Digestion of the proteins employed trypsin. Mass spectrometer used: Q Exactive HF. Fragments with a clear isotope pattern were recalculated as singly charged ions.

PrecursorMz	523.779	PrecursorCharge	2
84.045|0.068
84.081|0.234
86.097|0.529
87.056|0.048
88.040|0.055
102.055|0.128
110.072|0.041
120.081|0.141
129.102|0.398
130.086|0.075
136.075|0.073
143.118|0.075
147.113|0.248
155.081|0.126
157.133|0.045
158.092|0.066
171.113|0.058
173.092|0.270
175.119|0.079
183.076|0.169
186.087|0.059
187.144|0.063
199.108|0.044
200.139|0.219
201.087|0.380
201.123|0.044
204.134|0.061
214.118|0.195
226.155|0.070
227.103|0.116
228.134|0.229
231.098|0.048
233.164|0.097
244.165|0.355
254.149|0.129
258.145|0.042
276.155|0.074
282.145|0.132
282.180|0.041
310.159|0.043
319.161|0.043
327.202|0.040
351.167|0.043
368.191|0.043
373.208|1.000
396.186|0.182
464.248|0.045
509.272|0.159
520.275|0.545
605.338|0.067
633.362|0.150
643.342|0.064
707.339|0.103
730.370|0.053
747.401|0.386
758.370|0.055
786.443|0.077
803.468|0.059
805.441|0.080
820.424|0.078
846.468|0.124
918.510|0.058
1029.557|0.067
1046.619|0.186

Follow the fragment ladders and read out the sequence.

From precursor m/z 523.779 and charge 2+, the neutral mass comes to 1045.543 Da.

Starting from water plus a proton (19.018), the y series reads from the C-terminus:
y1 147.113: +128.095 = K
y2 276.155: +129.042 = E
y3 373.208: +97.053 = P
y4 520.275: +147.067 = F
y5 633.362: +113.087 = L/I
y6 747.401: +114.039 = N
y7 846.468: +99.067 = V
Intact peptide (MH+) less the final y ion: 200.08 = tentatively A + E, order unknown

What the steps support is <gap 200.08>VNLFPEK; they leave the rest open. Leu and Ile weigh the same, so both are written L.

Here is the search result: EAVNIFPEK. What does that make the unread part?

EA accounts for the 200.08 gap (calc. 200.080).
Calculated mass 1045.544 Da; observed 1045.543 Da.

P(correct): 0.99
Annotation: 84.045 immonium E-H2O | 84.081 immonium K-NH3 | 86.097 immonium L/I | 87.056 immonium N | 102.055 a_1 | 120.081 immonium F | 129.102 y_1-H2O | 130.086 y_1-NH3 | 143.118 int. AV-CO | 147.113 y_1 | 171.113 int. AV | 173.092 a_2 | 183.076 b_2-H2O | 199.108 int. PE-CO | 200.139 int. NI-CO | 201.087 b_2 | 214.118 int. VN | 227.103 int. PE | 228.134 int. NI | 258.145 y_2-H2O | 276.155 y_2 | 282.145 b_3-H2O | 327.202 int. VNI | 373.208 y_3 | 396.186 b_4-H2O | 509.272 b_5-H2O | 520.275 y_4 | 633.362 y_5 | 730.370 y_6-NH3 | 747.401 y_6 | 846.468 y_7